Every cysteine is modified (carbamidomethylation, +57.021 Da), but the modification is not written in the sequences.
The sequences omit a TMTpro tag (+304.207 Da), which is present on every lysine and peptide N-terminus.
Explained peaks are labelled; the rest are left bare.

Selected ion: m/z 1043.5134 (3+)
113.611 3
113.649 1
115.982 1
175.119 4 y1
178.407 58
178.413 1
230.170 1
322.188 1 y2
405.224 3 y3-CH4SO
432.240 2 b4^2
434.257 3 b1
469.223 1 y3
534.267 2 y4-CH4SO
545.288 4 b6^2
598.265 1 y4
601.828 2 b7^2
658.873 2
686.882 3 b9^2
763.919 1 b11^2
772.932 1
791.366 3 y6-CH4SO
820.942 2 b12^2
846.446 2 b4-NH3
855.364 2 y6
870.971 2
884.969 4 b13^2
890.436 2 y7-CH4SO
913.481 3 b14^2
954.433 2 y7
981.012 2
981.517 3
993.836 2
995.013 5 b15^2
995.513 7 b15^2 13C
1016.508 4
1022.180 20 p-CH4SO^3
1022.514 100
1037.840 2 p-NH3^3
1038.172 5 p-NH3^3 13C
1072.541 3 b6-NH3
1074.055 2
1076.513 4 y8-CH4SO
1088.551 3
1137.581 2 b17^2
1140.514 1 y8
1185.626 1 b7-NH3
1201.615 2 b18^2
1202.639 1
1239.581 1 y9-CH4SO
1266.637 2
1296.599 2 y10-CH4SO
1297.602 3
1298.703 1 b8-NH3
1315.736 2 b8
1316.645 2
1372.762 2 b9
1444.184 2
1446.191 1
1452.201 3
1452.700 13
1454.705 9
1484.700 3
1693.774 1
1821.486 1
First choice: ELCRPEILGPGNQGYWVQEEM[Oxidation]FR, 99%
Modified residues: oxidation on M21; Formula: C132[13C]7H211N35[15N]2O41S2; Theoretical neutral mass: 3127.5180 Da; Mass error: +0.1 ppm; Share of listed intensity explained: 31%; Cleavages seen: 18 of 22; Species: Homo sapiens; Precursor neutral mass: 3127.518 Da; Order not shown by the fragments: L2-R4, P5-E6, P10-G11

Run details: Taxonomy: Homo sapiens. The protease used was trypsin. Setup: Orbitrap Fusion Lumos, HCD.